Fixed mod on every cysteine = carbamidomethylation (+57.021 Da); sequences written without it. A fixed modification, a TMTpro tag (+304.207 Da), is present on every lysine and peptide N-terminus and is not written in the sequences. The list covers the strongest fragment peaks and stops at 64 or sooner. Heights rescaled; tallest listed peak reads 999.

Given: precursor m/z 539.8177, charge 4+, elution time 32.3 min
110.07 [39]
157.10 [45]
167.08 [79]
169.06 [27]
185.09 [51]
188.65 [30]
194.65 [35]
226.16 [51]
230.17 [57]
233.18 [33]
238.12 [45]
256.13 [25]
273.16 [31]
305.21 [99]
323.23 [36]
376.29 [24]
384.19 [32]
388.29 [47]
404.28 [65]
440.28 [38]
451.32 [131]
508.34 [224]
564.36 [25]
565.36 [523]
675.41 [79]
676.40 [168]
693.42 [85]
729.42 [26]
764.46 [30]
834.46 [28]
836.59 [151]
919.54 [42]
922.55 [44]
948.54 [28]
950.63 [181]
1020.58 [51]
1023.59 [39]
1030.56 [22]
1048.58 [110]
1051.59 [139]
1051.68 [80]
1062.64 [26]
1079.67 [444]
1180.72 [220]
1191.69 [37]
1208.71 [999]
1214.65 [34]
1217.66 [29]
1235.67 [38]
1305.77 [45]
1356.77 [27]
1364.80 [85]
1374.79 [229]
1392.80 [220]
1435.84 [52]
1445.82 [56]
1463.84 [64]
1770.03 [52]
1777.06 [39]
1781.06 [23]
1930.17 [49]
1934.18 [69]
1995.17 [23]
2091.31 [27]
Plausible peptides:
- VKNEEPSAQGGK, probability 99%
Modifications: only the fixed ones | Molecular formula: C75[13C]21H161N19[15N]6O29 | Calculated monoisotopic mass: 2155.2419 Da | Intensity explained: 79% | Bonds covered: 11 of 11 | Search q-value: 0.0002 | Protein match: Sperm antigen with calponin homology and coiled-coil domains 1 (Specc1, A0A0G2K5D7) | Organism: Rattus norvegicus | Order taken from the database: none
What each peak is: 157.10: PS-CO internal | 167.08: PS-H2O internal | 185.09: PS internal | 226.16: y1++ | 238.12: PSA-H2O internal | 256.13: PSA internal | 305.21: cleaved tag | 376.29: a1 | 384.19: PSAQ internal | 404.28: b1 | 451.32: y1 | 508.34: y2 | 565.36: y3 | 675.41: y4-H2O | 676.40: y4-NH3 | 693.42: y4 | 764.46: y5 | 834.46: y6-NH3 | 836.59: b2 | 948.54: y7 | 950.63: b3 | 1051.68: a4 | 1062.64: b4-NH3 | 1079.67: b4 | 1180.72: a5 | 1191.69: b5-NH3 | 1208.71: b5 | 1305.77: b6 | 1364.80: a7 | 1374.79: b7-H2O | 1392.80: b7 | 1435.84: a8 | 1445.82: b8-H2O | 1463.84: b8

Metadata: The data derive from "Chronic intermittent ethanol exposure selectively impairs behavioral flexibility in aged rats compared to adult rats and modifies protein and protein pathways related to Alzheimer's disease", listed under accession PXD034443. The material is from Rattus norvegicus. Peptides were produced with trypsin as the protease. The instrument used was Q Exactive HF.